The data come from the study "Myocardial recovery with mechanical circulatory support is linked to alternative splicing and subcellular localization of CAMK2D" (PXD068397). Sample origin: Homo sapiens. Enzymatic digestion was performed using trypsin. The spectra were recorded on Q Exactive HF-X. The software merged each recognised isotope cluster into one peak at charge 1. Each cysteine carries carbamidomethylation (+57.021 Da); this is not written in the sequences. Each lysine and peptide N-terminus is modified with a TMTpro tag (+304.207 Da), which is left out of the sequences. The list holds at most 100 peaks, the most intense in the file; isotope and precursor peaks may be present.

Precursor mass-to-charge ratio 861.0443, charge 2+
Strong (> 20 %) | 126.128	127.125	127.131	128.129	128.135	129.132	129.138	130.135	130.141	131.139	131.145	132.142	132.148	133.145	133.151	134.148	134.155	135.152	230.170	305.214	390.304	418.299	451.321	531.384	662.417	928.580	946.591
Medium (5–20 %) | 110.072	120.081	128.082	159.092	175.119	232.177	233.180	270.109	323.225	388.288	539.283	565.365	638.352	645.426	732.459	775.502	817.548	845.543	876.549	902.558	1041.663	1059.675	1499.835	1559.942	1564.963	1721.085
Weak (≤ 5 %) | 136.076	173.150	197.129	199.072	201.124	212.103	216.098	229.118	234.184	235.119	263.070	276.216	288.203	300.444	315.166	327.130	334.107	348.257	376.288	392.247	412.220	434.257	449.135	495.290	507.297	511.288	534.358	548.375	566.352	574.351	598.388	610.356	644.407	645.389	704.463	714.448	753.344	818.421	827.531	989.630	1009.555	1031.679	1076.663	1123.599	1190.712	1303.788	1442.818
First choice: ILNSLTLPNK
Assignment confidence: 99%
Mods: only the fixed ones
Calculated mass: 1720.0744 Da
Precursor error: -0.2 ppm
Bonds covered: 9 of 9
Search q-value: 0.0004
Protein's organism: Homo sapiens
Measured neutral mass: 1720.074 Da
Peak labels:
451.321	y1
565.365	y2
662.417	y3
775.502	y4
876.549	y5
989.630	y6
1076.663	y7
1190.712	y8
1303.788	y9
418.299	b1
531.384	b2
645.426	b3
732.459	b4
845.543	b5
946.591	b6
1059.675	b7
644.407	y3-H2O
645.389	y3-NH3
714.448	b4-H2O
827.531	b5-H2O
928.580	b6-H2O
1041.663	b7-H2O
390.304	a1
704.463	a4
817.548	a5
1031.679	a7
1721.085	precursor
201.124	internal-SL
212.103	internal-PN
315.166	internal-LNS
305.214	whole tag
126.128	reporter
127.125	reporter
127.131	reporter
128.129	reporter
128.135	reporter
129.132	reporter
129.138	reporter
130.135	reporter
130.141	reporter
131.139	reporter
131.145	reporter
132.142	reporter
132.148	reporter
133.145	reporter
133.151	reporter
134.148	reporter
134.155	reporter
135.152	reporter